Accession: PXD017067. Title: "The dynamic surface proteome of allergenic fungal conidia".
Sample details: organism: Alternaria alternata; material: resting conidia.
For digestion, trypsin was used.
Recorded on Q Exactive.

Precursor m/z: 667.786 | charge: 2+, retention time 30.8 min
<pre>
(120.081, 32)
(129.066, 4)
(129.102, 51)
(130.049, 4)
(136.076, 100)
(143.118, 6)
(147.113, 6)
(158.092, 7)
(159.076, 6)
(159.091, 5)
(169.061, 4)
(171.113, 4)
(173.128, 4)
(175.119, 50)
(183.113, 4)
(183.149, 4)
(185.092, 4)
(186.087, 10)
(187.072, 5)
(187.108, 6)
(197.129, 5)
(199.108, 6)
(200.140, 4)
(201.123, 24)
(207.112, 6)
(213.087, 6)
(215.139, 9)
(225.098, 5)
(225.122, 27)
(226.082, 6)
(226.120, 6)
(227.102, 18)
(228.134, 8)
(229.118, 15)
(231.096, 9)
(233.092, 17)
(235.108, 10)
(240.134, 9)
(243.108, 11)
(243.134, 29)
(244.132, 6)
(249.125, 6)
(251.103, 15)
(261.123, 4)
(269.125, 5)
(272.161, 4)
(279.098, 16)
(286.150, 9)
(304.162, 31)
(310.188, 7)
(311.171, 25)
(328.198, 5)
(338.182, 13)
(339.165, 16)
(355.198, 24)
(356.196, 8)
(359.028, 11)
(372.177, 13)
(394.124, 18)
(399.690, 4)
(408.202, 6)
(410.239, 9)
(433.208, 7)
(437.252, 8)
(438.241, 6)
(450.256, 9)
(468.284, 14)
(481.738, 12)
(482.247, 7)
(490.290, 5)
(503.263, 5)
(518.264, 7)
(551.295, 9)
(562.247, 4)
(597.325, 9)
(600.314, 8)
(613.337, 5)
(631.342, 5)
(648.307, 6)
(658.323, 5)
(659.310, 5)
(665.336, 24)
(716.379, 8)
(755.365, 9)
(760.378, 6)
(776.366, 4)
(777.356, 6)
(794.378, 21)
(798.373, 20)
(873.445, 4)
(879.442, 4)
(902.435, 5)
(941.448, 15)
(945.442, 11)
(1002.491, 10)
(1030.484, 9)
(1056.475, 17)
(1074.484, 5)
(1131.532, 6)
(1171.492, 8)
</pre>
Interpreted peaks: y1 175.119, y4 551.295, y5 665.336, y6 794.378, y7 941.448, y8 1056.475, y9 1171.492, b2 279.098, b3 394.124, y1-NH3 158.092, y2-NH3 286.150, y5-NH3 648.307, y6-H2O 776.366, y6-NH3 777.356, a2 251.103, immonium F 120.081, immonium Y 136.076
Putative IDs:
  YDDFENTFQR, firm, 99%
Molecular formula: C59H79N15O21
Monoisotopic mass: 1333.5575 Da
Matched intensity: 32%
Neutral mass: 1333.557 Da